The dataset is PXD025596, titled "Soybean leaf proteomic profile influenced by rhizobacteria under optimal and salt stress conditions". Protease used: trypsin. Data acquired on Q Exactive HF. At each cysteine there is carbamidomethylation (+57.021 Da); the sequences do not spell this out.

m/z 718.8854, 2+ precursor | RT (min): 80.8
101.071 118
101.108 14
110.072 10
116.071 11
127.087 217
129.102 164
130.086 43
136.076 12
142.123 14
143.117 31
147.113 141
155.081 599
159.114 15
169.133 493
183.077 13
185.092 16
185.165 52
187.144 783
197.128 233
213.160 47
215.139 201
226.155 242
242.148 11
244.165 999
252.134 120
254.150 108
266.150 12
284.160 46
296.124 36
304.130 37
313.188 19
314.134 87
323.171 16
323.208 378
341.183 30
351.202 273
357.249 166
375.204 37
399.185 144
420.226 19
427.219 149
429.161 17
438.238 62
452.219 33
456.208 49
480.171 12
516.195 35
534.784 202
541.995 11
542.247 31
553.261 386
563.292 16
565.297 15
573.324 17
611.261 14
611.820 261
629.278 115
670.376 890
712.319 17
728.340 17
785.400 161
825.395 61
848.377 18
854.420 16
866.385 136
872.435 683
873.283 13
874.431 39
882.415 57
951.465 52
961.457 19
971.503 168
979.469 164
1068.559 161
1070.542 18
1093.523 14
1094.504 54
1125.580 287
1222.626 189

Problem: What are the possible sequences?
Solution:
- TLPGPVSDPSELPK	99%

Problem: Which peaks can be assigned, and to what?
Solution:
m/z 244.165: y2
m/z 670.376: y6
m/z 187.144: a2
m/z 872.435: y8
m/z 155.081: int(PG)
m/z 553.261: int(PGPVSD)
m/z 1125.580: y11
m/z 351.202: b4-H2O
m/z 611.820: y12^2+
m/z 226.155: y2-H2O
m/z 197.128: b2-H2O
m/z 127.087: int(PG-CO)
m/z 534.784: y10^2+
m/z 215.139: b2
m/z 1222.626: y12
m/z 971.503: y9
m/z 357.249: y3
m/z 129.102: y1-H2O
m/z 785.400: y7
m/z 1068.559: y10
m/z 427.219: int(PSEL)
m/z 399.185: int(PVSD)
m/z 147.113: y1
m/z 252.134: int(PGP)
m/z 254.150: int(GPV)
m/z 314.134: int(PSE)
m/z 438.238: int(PGPVS)
m/z 284.160: int(PVS)
m/z 130.086: y1-NH3
m/z 296.124: int(PSE-H2O)
m/z 341.183: int(GPVS)
m/z 573.324: y5
m/z 429.161: int(DPSE)
m/z 854.420: y8-H2O
m/z 185.092: int(PS)
m/z 563.292: y11^2+
m/z 101.108: imm(K)
m/z 266.150: int(PVS-H2O)

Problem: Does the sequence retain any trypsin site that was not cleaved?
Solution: No.

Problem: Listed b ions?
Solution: b2.